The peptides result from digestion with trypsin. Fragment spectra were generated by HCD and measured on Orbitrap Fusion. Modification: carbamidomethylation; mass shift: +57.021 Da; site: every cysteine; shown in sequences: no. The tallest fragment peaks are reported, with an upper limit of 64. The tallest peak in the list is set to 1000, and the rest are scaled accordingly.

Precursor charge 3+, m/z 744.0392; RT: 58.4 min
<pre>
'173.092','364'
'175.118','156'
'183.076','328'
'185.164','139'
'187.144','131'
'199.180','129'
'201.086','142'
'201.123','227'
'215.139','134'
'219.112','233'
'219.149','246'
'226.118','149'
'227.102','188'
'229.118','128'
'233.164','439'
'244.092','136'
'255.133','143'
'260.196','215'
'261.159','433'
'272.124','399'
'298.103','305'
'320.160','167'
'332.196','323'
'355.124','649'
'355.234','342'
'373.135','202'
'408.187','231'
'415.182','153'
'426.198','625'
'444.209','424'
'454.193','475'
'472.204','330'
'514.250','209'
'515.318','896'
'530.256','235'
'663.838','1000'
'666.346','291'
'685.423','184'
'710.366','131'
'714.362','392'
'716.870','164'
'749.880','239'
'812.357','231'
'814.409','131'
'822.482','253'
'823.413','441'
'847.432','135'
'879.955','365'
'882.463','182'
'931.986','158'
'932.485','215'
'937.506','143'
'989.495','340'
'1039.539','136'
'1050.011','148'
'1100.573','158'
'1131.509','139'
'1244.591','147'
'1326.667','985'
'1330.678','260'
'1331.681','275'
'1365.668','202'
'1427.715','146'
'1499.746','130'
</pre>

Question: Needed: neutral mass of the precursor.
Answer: 2229.096 Da, which is the difference m/z − 1.00728 multiplied by 3.

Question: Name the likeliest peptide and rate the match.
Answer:
#1 EADGVIFATPEYDHGIPSALK (confidence 0.99)

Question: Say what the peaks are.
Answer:
  260.196 y2
  515.318 y5
  685.423 y7
  822.482 y8
  937.506 y9
  1100.573 y10
  1326.667 y12
  663.838 y12++
  1427.715 y13
  714.362 y13++
  749.880 y14++
  823.413 y15++
  879.955 y16++
  201.086 b2
  373.135 b4
  472.204 b5
  201.123 y4-NH3++
  814.409 y15-H2O++
  183.076 b2-H2O
  298.103 b3-H2O
  355.124 b4-H2O
  454.193 b5-H2O
  173.092 a2
  444.209 a5
  219.112 int FA
  227.102 int PE
  233.164 int IF-CO
  244.092 int ADG
  261.159 int IF
  272.124 int DGV
  320.160 int FAT
  332.196 int IFA

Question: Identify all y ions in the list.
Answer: y2, y5, y7, y8, y9, y10, y12, y13, y14, y15 and y16.

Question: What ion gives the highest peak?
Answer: The annotation at m/z 663.838 is y12++, which stands for the last 12 residues (PEYDHGIPSALK), charge 2+.